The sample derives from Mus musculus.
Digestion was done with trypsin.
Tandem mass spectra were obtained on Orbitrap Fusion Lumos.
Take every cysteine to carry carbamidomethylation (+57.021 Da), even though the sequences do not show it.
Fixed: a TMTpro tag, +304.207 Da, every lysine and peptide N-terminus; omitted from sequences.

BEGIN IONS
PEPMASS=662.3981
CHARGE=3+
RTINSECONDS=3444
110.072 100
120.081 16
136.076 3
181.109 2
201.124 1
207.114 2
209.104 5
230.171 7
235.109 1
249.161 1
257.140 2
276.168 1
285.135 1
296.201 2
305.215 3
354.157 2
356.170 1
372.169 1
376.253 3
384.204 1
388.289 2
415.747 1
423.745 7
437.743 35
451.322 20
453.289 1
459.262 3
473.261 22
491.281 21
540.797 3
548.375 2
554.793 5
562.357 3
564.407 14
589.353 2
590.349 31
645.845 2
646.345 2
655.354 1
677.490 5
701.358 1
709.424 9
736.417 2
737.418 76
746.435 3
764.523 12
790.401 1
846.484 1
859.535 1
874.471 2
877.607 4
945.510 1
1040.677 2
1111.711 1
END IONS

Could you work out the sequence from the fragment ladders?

Neutral mass 1984.172 Da (precursor m/z 662.3981, 3+).

y series, C-terminal residue first, counted from water plus a proton (19.018):
y1 451.322: +432.304 = K(+304.21)
y2 564.407: +113.085 = L/I
y3 677.490: +113.083 = L/I
y4 764.523: +87.033 = S
y5 877.607: +113.084 = L/I
y6 1040.677: +163.070 = Y
y7 1111.711: +71.034 = A
How far from the last y ion to MH+? 873.47 = an unassigned stretch

b series, read from the N-terminus, starting from a proton (1.007):
b1 376.253: +375.246 = A with the terminal +304.21
b2 491.281: +115.028 = D
b3 590.349: +99.068 = V
b4 737.418: +147.069 = F
b5 874.471: +137.053 = H
b6 945.510: +71.039 = A

The peptide that matches is ADVFHAYLSLLK, with a calculated mass of 1984.164 Da. These steps cannot tell L from I.

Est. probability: 0.99
Fragment matches: 110.072: H immonium | 737.418: b4 | 437.743: b5^2 | 590.349: b3 | 473.261: b6^2 | 491.281: b2 | 451.322: y1 | 120.081: F immonium | 564.407: y2 | 764.523: y4 | 709.424: a4 | 677.490: y3 | 209.104: int HA | 554.793: b7^2 | 877.607: y5 | 305.215: tag ion | 136.076: Y immonium | 562.357: a3 | 376.253: b1 | 874.471: b5 | 1040.677: y6 | 646.345: b9-H2O^2+i | 645.845: b9-H2O^2 | 181.109: int HA-CO | 207.114: int AY-CO | 257.140: int FH-CO | 285.135: int FH | 945.510: b6 | 235.109: int AY | 846.484: a5 | 1111.711: y7 | 201.124: int LS | 384.204: int VFH | 372.169: int HAY | 356.170: int FHA